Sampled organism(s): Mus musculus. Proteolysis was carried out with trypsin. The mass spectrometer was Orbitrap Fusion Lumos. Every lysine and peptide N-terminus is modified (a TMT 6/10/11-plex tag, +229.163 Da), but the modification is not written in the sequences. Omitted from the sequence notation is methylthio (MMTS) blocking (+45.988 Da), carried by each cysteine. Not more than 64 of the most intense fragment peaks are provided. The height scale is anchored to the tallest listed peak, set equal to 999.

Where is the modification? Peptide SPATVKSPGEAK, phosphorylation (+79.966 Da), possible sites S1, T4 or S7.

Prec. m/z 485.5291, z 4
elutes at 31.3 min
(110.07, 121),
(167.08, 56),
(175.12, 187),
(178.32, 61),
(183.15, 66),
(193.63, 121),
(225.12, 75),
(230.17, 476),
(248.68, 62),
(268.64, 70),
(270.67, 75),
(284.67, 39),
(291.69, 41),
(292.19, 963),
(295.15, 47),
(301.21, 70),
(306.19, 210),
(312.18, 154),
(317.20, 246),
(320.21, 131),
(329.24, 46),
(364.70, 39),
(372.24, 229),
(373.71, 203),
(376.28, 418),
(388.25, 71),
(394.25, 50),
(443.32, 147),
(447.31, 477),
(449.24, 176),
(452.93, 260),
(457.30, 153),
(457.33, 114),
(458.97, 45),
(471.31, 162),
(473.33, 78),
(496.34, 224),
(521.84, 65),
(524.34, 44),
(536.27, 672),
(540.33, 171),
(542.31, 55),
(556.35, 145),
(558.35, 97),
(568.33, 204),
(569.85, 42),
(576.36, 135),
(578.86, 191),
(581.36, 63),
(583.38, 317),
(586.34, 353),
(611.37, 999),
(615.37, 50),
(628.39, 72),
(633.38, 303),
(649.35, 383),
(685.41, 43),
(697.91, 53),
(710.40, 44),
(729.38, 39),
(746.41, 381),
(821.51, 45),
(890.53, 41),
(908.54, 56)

The signal assigned to b6^2+ at 521.84, b4 at 586.34 and b5 at 685.41 is compatible with S7 and not with T4. Judged by b1 at 317.20, b6^2+ at 521.84 and b4 at 586.34, the fit is to S7 and not to S1. The residue carrying it is S7: SPATVKS[Phospho]PGEAK.

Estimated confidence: near certain
Assignments: 230.17 -> intact tag | 317.20 -> b1 | 376.28 -> y1 | 447.31 -> y2 | 457.30 -> a3 | 521.84 -> b6^2+ | 556.35 -> b7-H3PO4^2+ | 558.35 -> y3-H2O | 568.33 -> b4-H2O | 576.36 -> y3 | 578.86 -> y7-H3PO4^2+ | 586.34 -> b4 | 615.37 -> y4-H2O | 628.39 -> y8-H3PO4^2+ | 633.38 -> y4 | 685.41 -> b5 | 697.91 -> b10-H3PO4^2+